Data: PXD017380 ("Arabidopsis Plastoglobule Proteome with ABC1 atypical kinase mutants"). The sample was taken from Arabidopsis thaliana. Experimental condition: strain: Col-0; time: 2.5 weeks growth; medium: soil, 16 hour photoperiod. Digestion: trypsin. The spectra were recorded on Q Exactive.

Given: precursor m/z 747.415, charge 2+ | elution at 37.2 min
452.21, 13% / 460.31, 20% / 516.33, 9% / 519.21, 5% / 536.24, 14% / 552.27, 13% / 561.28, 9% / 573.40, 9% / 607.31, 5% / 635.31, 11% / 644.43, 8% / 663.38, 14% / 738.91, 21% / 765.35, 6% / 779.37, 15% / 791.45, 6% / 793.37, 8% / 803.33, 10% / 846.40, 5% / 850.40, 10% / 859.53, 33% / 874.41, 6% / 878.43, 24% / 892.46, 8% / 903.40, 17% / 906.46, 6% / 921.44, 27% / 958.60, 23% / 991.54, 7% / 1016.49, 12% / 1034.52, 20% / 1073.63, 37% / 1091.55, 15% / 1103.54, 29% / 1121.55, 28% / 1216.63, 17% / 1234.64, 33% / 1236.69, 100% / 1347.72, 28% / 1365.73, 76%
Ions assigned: 452.21 -> b8-H2O^2+; 460.31 -> y4; 519.21 -> b4-NH3; 536.24 -> b4; 552.27 -> b10-H2O^2+; 561.28 -> b10^2+; 573.40 -> y5; 607.31 -> a5; 635.31 -> b5; 644.43 -> y6; 738.91 -> p-NH3^2+; 850.40 -> b7; 859.53 -> y8; 921.44 -> b8; 958.60 -> y9; 1034.52 -> b9; 1073.63 -> y10; 1103.54 -> b10-H2O; 1121.55 -> b10; 1216.63 -> b11-H2O; 1234.64 -> b11; 1236.69 -> y11; 1347.72 -> b12; 1365.73 -> y12
Top candidate: KEYDVNTAISLLK (confidence 0.99)
Mods: none
Elemental formula: C67H112N16O22
Bond coverage: 11 of 12
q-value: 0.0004
Precursor neutral mass: 1492.815 Da
Order not shown by the fragments: N6-T7